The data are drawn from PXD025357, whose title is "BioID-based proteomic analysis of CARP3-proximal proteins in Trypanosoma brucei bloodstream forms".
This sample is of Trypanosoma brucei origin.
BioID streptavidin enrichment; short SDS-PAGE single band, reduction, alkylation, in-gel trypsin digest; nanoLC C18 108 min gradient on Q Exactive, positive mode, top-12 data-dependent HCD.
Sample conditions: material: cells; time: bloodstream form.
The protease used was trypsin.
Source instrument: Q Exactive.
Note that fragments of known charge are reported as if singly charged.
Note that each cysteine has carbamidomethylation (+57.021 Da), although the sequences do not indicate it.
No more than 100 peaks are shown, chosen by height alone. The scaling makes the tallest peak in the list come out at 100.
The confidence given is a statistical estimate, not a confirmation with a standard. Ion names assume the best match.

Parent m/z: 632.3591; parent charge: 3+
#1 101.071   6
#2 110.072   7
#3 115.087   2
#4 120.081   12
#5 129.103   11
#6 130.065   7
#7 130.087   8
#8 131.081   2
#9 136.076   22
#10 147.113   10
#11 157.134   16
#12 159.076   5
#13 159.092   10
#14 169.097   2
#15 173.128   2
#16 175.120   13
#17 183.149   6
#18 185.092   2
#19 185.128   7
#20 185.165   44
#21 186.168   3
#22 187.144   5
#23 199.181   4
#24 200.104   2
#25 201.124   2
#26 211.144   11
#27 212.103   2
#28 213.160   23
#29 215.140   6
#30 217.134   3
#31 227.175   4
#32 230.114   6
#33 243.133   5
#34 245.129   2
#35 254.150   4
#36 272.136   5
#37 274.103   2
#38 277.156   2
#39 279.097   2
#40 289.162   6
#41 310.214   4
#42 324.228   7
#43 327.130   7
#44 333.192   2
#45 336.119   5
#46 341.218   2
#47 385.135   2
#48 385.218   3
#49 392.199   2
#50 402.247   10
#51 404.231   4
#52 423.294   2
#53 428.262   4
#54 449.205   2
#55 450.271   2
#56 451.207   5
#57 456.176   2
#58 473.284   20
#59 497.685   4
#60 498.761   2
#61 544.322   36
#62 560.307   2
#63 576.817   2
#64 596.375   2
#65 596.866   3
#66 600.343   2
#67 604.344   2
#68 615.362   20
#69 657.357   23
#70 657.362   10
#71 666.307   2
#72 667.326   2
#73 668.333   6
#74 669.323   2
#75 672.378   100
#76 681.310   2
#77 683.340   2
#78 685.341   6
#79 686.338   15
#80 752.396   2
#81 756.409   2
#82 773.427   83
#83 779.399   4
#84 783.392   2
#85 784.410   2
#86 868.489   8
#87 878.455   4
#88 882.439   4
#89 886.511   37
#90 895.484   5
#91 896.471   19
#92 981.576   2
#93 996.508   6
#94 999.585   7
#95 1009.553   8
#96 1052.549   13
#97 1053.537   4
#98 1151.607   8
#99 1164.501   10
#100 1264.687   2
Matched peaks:
m/z 175.120: y1 +R
m/z 289.162: y2 +N
m/z 402.247: y3 +L
m/z 473.284: y4 +A
m/z 544.322: y5 +A
m/z 615.362: y6 +A
m/z 672.378: y7 +G
m/z 773.427: y8 +T
m/z 886.511: y9 +L
m/z 999.585: y10 +I
m/z 213.160: b2 +VI
m/z 686.338: b7
m/z 783.392: b8 +P
m/z 896.471: b9 +L
m/z 1009.553: b10 +I
m/z 272.136: y2-NH3
m/z 385.218: y3-NH3
m/z 756.409: y8-NH3
m/z 981.576: y10-H2O
m/z 668.333: b7-H2O
m/z 878.455: b9-H2O
m/z 185.165: a2
m/z 131.081: internal TG-CO
m/z 157.134: internal AL-CO
m/z 159.076: internal TG
m/z 169.097: internal AP
m/z 183.149: internal PL-CO
m/z 185.128: internal AL
m/z 187.144: internal LT-CO
m/z 199.181: internal LI-CO
m/z 200.104: internal GAA
m/z 211.144: internal PL
m/z 212.103: internal TGA-H2O
m/z 215.140: internal LT
m/z 227.175: internal LI
m/z 230.114: internal TGA
m/z 243.133: internal IQ[Deamidated]
m/z 274.103: internal TGD
m/z 324.228: internal PLI
m/z 186.168: a2 M+1
Best match: VIQ[Deamidated]TGDAPLILTGAAALNR
Confidence: uncertain, 55%